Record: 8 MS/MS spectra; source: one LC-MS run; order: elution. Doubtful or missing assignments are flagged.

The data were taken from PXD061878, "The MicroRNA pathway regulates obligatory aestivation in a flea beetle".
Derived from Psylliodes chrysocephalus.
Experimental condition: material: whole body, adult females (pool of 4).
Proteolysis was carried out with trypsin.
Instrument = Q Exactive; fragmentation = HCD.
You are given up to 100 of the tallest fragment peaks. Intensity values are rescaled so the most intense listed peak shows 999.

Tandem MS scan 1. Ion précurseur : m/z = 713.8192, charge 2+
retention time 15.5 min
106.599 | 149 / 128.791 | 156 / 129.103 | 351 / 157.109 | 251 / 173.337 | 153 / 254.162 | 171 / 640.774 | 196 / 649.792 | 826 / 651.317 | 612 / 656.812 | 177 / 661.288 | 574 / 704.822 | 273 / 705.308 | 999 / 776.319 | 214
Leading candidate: RPEYDDGQYRQ
How sure: 70%
Measured neutral mass: 1425.624 Da
Peaks accounted for: 651.317 y(5), 254.162 b(2) +RP, 661.288 b(5) +EYD, 776.319 b(6) +D, 640.774 b(10) 2+, 704.822 precursor-H2O 2+, 705.308 precursor-NH3 2+

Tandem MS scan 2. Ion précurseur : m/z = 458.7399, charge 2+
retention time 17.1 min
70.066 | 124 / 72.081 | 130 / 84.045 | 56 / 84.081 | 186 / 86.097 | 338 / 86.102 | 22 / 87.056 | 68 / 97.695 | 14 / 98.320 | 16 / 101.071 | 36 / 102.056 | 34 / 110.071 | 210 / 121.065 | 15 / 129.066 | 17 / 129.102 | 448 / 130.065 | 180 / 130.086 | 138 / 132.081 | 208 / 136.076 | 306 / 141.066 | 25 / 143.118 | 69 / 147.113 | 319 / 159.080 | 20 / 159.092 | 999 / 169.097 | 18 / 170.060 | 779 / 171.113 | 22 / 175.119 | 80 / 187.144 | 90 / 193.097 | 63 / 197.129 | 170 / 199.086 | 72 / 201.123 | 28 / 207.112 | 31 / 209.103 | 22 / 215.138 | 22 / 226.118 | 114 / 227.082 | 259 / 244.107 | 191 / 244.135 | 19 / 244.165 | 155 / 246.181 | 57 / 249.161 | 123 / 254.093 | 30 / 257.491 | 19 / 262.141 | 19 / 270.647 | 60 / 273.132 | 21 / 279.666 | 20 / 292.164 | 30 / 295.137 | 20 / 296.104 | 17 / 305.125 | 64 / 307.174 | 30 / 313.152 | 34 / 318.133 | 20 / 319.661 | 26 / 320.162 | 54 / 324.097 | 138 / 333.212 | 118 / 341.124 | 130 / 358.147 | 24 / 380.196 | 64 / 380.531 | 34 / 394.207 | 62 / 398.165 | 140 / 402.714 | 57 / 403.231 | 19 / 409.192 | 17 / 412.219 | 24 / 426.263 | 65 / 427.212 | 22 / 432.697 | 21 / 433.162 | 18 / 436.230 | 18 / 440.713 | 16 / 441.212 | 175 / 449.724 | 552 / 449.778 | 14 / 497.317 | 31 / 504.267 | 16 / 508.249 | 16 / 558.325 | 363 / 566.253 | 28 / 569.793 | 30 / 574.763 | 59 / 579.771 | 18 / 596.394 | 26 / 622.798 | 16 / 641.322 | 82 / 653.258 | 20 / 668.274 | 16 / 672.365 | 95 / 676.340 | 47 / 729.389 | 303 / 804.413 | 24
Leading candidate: unknown
Measured neutral mass: 915.465 Da

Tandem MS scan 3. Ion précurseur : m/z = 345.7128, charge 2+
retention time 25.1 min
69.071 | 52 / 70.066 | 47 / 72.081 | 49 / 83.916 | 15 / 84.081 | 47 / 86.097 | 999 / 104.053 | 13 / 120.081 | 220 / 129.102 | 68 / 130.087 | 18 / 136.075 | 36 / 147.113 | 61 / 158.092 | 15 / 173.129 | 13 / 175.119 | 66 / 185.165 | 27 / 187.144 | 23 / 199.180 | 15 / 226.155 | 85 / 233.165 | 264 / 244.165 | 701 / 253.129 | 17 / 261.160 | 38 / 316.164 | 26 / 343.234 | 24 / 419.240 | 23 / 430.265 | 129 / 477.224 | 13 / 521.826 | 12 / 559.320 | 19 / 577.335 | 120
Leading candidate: unknown
Measured neutral mass: 689.411 Da

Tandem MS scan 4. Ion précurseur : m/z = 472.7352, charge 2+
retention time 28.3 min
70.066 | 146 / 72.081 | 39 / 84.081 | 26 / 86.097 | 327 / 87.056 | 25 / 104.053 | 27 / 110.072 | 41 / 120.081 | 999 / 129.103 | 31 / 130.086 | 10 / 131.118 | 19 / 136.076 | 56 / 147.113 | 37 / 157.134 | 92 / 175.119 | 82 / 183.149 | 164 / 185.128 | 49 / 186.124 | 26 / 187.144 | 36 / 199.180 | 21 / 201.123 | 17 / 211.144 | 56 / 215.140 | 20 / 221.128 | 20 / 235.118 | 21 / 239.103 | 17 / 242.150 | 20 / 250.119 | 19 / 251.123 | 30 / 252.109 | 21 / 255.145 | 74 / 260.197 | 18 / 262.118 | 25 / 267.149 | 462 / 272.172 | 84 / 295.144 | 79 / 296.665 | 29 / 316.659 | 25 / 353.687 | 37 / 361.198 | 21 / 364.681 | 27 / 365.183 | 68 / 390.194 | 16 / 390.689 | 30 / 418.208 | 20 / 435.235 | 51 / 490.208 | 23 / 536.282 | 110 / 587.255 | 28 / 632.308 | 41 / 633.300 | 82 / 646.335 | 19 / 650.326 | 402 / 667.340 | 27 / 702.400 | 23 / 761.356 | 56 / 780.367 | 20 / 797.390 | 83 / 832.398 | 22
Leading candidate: FFNTYPR
How sure: 98%
Molecular formula: C46H61N11O11
Precursor mass error: +0.7 ppm
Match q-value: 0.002
Measured neutral mass: 943.456 Da
Residues whose order the peaks leave open: none
Peaks accounted for: 175.119 y(1) +R, 272.172 y(2) +P, 435.235 y(3) +Y, 536.282 y(4) +T, 650.326 y(5) +N, 797.390 y(6) +F, 295.144 b(2) +FF, 255.145 y(2)-NH3, 418.208 y(3)-NH3, 633.300 y(5)-NH3, 316.659 y(5)-H2O 2+, 780.367 y(6)-NH3, 390.194 y(6)-H2O 2+, 390.689 y(6)-NH3 2+, 267.149 a(2), 262.118 internal FN, 70.066 imm P, 87.056 imm N, 120.081 imm F, 136.076 imm Y

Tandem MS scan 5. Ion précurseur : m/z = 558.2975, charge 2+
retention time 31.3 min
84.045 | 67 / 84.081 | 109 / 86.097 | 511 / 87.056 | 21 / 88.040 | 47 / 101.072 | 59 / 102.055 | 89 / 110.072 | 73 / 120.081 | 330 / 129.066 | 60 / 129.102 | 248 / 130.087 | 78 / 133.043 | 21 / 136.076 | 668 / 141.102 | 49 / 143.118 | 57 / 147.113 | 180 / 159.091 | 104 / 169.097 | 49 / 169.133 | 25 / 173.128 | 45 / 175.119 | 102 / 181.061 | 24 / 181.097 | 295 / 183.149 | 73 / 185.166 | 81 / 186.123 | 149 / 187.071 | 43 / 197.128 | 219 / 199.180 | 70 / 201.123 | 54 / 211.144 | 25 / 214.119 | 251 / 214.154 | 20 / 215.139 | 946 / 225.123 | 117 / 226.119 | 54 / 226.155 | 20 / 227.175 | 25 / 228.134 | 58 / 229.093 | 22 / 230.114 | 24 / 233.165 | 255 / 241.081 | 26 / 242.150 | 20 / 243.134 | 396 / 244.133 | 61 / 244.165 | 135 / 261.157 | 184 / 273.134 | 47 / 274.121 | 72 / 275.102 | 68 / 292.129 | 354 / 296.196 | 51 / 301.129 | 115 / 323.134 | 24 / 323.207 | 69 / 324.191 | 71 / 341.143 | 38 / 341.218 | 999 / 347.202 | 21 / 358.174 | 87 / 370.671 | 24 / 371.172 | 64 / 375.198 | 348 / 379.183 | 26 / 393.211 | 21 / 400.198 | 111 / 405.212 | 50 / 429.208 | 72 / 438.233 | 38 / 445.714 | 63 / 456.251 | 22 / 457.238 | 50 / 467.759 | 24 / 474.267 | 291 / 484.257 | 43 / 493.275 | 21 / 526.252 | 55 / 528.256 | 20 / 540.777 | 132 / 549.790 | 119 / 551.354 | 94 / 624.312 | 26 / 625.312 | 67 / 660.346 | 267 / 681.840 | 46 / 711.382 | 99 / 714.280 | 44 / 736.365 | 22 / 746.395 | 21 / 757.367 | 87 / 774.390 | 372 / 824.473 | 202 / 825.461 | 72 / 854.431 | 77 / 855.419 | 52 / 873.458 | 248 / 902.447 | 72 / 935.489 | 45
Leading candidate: EIVNWVNNK
How sure: 99%
Molecular formula: C50H78N14O15
Precursor mass error: +3.0 ppm
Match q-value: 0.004
Measured neutral mass: 1114.580 Da
Residues whose order the peaks leave open: E1-I2
Peaks accounted for: 147.113 y(1) +K, 261.157 y(2) +N, 375.198 y(3) +N, 474.267 y(4) +V, 660.346 y(5) +W, 774.390 y(6) +N, 873.458 y(7) +V, 243.134 b(2) +EI, 129.102 y(1)-H2O, 130.087 y(1)-NH3, 358.174 y(3)-NH3, 457.238 y(4)-NH3, 757.367 y(6)-NH3, 379.183 y(6)-NH3 2+, 225.123 b(2)-H2O, 324.191 b(3)-H2O, 438.233 b(4)-H2O, 624.312 b(5)-H2O, 102.055 a(1), 215.139 a(2), 400.198 internal VNW, 84.045 imm E-H2O, 84.081 imm K-NH3, 86.097 imm L/I, 87.056 imm N, 159.091 imm W

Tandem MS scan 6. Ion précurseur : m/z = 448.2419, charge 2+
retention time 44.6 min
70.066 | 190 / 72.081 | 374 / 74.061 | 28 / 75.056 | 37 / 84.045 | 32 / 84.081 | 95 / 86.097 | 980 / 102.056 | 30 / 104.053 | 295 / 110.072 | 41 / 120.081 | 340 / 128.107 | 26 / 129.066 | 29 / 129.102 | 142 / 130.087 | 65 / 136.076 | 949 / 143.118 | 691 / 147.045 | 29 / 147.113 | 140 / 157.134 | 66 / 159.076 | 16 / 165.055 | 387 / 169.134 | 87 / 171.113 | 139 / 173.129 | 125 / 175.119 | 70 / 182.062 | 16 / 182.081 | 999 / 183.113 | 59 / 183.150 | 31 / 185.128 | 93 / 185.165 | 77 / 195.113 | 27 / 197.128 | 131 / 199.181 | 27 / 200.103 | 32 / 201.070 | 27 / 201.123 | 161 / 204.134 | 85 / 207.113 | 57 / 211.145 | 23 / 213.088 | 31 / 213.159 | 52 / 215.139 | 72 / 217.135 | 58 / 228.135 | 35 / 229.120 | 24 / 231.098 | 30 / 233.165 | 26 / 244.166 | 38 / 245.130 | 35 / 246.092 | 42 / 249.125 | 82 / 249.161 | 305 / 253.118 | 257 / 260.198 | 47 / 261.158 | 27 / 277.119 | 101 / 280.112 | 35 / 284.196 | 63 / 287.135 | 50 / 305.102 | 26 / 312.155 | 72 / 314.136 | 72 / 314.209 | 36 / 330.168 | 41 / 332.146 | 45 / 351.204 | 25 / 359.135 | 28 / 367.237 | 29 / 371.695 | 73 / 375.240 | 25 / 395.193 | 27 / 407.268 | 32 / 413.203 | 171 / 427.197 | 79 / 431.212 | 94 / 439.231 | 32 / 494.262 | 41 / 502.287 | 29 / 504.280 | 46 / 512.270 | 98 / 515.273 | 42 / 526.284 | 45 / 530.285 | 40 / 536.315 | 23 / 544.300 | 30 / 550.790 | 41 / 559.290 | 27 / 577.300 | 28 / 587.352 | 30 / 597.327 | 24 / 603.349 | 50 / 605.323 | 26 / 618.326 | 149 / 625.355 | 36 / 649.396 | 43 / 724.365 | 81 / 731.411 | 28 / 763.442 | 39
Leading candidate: unknown
Measured neutral mass: 894.469 Da

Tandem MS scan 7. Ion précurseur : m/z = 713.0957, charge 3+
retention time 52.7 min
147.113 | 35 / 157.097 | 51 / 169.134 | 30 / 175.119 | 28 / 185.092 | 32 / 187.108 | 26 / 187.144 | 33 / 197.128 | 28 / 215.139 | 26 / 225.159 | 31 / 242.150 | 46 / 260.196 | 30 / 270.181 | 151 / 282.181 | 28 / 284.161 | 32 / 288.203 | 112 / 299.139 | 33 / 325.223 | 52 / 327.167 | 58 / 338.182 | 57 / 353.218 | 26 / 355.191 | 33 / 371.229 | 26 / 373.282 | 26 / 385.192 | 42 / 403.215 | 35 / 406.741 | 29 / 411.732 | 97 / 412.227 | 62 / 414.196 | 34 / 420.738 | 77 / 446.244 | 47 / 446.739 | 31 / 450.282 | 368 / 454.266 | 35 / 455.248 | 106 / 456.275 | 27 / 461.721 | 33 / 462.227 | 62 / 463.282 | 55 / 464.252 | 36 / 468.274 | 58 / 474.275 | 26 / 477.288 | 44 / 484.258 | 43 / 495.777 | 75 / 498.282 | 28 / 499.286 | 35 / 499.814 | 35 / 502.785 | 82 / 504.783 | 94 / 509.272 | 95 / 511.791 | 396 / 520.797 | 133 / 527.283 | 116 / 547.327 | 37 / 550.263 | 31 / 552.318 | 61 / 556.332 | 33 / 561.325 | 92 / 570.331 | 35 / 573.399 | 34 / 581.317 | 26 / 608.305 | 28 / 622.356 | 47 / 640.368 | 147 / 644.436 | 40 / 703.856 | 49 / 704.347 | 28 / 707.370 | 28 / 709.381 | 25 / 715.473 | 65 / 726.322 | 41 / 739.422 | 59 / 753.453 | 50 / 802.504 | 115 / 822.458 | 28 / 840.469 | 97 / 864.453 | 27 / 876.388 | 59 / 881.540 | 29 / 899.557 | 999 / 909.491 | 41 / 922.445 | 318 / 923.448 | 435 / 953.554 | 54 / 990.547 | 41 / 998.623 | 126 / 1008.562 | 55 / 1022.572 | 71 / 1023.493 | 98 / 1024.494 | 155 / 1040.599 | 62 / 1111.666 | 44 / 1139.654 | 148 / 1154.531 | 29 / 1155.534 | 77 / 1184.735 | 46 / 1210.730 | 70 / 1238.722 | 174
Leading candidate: IQNRQATITIVPSAASLIIK
How sure: 70%
Measured neutral mass: 2136.265 Da
Peaks accounted for: 147.113 y(1) +K, 260.196 y(2) +I, 373.282 y(3) +I, 187.144 y(3) 2+, 573.399 y(5) +SL, 644.436 y(6) +A, 715.473 y(7) +A, 802.504 y(8) +S, 899.557 y(9) +P, 450.282 y(9) 2+, 998.623 y(10) +V, 499.814 y(10) 2+, 242.150 b(2) +IQ, 1139.654 b(10), 570.331 b(10) 2+, 1238.722 b(11) +V, 881.540 y(9)-H2O, 338.182 b(3)-H2O, 1008.562 b(9)-H2O, 504.783 b(9)-H2O 2+, 561.325 b(10)-H2O 2+, 1111.666 a(10), 1210.730 a(11), 284.161 internal VPS, 327.167 internal PSAA, 414.196 internal PSAAS, 527.283 internal PSAASL

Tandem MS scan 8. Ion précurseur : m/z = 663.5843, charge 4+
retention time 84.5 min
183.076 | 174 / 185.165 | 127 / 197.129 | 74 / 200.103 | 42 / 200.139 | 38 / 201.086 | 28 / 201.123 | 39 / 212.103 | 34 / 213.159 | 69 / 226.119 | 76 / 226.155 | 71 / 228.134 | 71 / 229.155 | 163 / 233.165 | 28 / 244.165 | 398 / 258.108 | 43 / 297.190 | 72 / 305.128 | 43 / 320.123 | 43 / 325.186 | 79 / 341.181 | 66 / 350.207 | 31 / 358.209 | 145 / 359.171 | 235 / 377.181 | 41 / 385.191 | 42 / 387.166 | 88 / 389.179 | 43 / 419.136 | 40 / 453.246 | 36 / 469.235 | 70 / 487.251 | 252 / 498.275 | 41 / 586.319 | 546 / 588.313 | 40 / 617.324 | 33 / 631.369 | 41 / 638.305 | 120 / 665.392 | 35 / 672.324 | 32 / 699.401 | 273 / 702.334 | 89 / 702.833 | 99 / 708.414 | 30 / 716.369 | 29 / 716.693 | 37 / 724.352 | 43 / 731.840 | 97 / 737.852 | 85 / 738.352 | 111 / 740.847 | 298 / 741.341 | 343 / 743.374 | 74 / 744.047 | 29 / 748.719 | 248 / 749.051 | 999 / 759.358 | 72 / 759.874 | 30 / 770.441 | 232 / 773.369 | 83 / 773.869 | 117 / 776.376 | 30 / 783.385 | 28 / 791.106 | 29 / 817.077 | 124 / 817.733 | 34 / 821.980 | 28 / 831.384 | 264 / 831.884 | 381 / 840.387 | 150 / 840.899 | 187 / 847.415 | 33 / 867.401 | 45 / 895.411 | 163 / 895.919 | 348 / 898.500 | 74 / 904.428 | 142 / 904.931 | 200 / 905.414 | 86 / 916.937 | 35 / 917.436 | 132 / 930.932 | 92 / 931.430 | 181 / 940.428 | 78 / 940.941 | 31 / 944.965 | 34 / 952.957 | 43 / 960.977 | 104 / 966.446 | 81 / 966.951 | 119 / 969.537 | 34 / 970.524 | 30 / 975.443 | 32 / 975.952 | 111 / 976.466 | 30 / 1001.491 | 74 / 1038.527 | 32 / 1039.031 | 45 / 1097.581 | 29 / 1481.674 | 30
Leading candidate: no peptide assigned
Measured neutral mass: 2650.308 Da